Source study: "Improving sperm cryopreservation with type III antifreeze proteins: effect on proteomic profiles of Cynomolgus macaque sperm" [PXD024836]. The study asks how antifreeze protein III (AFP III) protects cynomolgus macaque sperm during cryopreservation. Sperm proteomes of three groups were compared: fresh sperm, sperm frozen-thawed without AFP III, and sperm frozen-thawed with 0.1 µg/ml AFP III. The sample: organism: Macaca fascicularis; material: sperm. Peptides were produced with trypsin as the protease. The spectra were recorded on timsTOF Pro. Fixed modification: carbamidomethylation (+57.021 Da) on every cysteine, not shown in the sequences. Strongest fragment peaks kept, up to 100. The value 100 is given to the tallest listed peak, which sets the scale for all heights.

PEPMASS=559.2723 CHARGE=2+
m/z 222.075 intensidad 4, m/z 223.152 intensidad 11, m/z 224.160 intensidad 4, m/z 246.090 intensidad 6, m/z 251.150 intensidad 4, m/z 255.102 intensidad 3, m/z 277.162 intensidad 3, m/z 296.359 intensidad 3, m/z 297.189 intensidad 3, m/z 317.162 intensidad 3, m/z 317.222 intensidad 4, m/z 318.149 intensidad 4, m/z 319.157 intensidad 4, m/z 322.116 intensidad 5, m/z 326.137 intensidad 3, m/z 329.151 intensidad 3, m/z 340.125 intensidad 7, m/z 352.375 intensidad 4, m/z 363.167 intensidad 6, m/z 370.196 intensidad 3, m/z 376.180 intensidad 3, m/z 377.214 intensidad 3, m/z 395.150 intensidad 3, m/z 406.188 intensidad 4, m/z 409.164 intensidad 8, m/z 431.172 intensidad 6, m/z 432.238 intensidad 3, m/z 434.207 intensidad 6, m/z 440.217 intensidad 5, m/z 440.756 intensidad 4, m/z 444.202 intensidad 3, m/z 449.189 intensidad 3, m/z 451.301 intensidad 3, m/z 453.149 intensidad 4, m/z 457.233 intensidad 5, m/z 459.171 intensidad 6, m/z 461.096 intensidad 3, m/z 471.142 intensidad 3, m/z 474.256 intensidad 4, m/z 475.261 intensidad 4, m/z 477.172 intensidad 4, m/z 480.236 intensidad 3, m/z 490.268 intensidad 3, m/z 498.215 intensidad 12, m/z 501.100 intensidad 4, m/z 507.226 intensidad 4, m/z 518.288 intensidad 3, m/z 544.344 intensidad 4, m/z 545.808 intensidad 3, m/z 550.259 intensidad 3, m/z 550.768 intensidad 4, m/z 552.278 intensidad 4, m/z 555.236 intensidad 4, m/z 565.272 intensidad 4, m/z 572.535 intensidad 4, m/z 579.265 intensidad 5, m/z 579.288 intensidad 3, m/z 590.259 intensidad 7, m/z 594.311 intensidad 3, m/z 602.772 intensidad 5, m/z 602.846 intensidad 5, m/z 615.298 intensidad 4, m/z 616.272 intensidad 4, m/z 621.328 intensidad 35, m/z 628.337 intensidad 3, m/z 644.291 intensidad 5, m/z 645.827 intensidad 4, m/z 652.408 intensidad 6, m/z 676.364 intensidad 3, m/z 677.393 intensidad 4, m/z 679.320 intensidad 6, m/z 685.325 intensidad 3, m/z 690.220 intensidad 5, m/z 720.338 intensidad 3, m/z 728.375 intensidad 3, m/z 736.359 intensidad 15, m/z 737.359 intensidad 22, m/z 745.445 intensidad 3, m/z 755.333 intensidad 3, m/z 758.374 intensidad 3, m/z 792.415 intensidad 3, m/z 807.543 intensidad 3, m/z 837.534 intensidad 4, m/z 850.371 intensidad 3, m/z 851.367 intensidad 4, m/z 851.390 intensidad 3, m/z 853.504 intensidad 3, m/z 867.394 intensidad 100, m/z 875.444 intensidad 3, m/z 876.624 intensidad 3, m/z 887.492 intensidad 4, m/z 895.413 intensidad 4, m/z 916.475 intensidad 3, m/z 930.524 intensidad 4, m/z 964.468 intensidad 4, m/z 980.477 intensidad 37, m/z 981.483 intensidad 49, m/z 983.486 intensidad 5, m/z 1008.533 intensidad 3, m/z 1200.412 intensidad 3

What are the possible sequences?
HLMDFLADR
Conf.: fairly high

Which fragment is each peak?
a2 at 223.152; b2 at 251.150; y7^2 at 434.207; y4-17 at 457.233; int(LMDF) at 507.226; parent-17^2 at 550.768; y5 at 621.328; b5 at 644.291; y6 at 736.359; y7-17 at 850.371; y7 at 867.394; y8 at 980.477